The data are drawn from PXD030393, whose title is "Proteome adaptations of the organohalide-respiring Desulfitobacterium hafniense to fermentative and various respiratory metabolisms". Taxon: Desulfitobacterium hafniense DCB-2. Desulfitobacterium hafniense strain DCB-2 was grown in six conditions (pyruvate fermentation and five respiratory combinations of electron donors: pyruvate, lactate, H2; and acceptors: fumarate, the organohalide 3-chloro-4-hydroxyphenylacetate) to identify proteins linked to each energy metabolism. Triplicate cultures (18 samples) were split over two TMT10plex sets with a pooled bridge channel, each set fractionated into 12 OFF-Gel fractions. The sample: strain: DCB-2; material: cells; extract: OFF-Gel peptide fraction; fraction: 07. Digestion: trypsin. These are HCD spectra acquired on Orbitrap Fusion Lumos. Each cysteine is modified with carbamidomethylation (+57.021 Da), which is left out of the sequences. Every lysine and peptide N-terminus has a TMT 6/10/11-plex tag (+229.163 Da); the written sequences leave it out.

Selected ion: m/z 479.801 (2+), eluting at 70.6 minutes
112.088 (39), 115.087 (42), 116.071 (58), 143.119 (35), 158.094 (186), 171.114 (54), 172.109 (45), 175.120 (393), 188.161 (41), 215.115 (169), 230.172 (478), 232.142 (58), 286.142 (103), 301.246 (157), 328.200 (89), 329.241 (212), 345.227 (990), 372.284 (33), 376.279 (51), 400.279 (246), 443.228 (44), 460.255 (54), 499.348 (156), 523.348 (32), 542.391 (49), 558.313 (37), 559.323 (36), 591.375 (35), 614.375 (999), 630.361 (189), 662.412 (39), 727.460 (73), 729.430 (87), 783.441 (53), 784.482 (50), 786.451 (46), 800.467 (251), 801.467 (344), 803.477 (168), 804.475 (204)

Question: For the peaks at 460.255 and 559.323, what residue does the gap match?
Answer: Observed difference: 99.068. Matching residue: valine (V). Residue mass: 99.068.

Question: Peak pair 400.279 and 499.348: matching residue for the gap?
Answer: The match is valine (V): gap 99.069, residue mass 99.068.

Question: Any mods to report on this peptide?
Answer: No, none to report.

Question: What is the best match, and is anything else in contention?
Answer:
#1 VAVDLGR: 99%

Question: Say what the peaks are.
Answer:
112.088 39 immonium R-NH3
115.087 42 none
116.071 58 none
143.119 35 int. AV-CO
158.094 186 y1-NH3
171.114 54 int. AV
172.109 45 none
175.120 393 y1
188.161 41 none
215.115 169 y2-NH3
230.172 478 tag ion
232.142 58 y2
286.142 103 int. AVD
301.246 157 a1
328.200 89 y3-NH3
329.241 212 b1
345.227 990 y3
372.284 33 a2
376.279 51 none
400.279 246 b2
443.228 44 y4-NH3
460.255 54 y4
499.348 156 b3
523.348 32 none
542.391 49 none
558.313 37 none
559.323 36 y5
591.375 35 none
614.375 999 b4
630.361 189 y6
662.412 39 none
727.460 73 b5
729.430 87 none
783.441 53 none
784.482 50 b6
786.451 46 none
800.467 251 none
801.467 344 none
803.477 168 none
804.475 204 none

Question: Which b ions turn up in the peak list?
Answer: b1, b2, b3, b4, b5 and b6.

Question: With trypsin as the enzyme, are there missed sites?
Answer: No site was missed.

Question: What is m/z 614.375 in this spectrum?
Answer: That's b4 at m/z 614.375, in other words the first 4 residues (VAVD), charge 1+.